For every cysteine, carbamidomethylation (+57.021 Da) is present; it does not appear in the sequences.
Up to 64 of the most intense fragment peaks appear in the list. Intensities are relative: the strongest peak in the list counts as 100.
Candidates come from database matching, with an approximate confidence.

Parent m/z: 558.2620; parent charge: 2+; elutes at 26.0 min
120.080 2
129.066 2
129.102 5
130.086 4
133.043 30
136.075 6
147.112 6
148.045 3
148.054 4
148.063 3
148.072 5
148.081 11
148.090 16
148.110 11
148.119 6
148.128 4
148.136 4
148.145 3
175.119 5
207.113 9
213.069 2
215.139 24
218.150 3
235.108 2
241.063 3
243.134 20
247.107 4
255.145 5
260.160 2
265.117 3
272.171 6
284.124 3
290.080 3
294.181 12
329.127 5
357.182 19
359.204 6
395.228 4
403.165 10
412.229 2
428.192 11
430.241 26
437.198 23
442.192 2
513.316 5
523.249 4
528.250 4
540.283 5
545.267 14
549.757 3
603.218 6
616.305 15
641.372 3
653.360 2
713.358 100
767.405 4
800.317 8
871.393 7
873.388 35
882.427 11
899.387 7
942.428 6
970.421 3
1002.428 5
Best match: LECPADASPR 99%
Elemental formula: C45H74N14O17S
Theoretical neutral mass: 1114.5077 Da
Precursor error: +1.6 ppm
Explained intensity: 63%
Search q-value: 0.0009
Neutral mass: 1114.509 Da
Residues whose order the peaks leave open: none
Fragment ions:
mz,ion
713.358,y_7
873.388,y_8
133.043,imm C(cam)
430.241,y_4
215.139,a_2
437.198,y_8^2
243.134,b_2
357.182,y_7^2
616.305,y_6
545.267,y_5
428.192,y_8-H2O^2
403.165,b_3
359.204,y_3
272.171,y_2
255.145,y_2-NH3
329.127,int(CPA)
175.119,y_1
1002.428,y_9
284.124,int(PAD)
290.080,int(EC)
412.229,y_4-H2O
442.192,int(PADAS)

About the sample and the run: enzyme=trypsin. Data acquired on Orbitrap Fusion.